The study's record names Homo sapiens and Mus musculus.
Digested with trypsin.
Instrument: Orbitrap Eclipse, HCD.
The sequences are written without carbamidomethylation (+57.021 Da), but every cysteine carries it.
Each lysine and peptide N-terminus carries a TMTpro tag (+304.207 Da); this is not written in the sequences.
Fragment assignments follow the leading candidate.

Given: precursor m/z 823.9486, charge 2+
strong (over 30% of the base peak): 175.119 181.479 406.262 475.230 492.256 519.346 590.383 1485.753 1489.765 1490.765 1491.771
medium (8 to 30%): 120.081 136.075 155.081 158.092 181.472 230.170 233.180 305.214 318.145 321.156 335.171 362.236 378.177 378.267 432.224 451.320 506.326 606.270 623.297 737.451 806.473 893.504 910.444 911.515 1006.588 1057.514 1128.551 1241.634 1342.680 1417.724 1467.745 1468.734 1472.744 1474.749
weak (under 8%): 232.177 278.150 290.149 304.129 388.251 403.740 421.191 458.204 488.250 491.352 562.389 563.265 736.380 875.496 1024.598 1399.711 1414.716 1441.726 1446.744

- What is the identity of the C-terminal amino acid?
  It is arginine (R).

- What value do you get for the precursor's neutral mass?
  By the relation M = (m/z − 1.00728) × 2, M is 1645.883 Da.

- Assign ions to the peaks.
  y1 175.119; y4 492.256; y5 623.297; y6 736.380; y8 910.444; y9 1057.514; y10 1128.551; y11 1241.634; b1 406.262; b2 519.346; b3 590.383; b4 737.451; b6 911.515; b7 1024.598; y1-NH3 158.092; y2-NH3 321.156; y3-NH3 378.177; y4-NH3 475.230; y5-NH3 606.270; b5-H2O 806.473; b6-H2O 893.504; b7-H2O 1006.588; a1 378.267; a2 491.352; a3 562.389; int PG 155.081; int PGY 318.145; F immonium 120.081; Y immonium 136.075; whole tag 305.214

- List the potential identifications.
  TLAFSSIMPGYR - confident

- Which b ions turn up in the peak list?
  b1, b2, b3, b4, b6 and b7.

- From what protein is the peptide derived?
  1-phosphatidylinositol 4,5-bisphosphate phosphodiesterase eta-2 (Plch2, A2AP18, Mus musculus), residues 933 to 944.

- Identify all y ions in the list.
  y1, y4, y5, y6, y8, y9, y10 and y11.

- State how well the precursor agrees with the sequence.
  A theoretical m/z of 823.9484 puts the error at +0.2 ppm.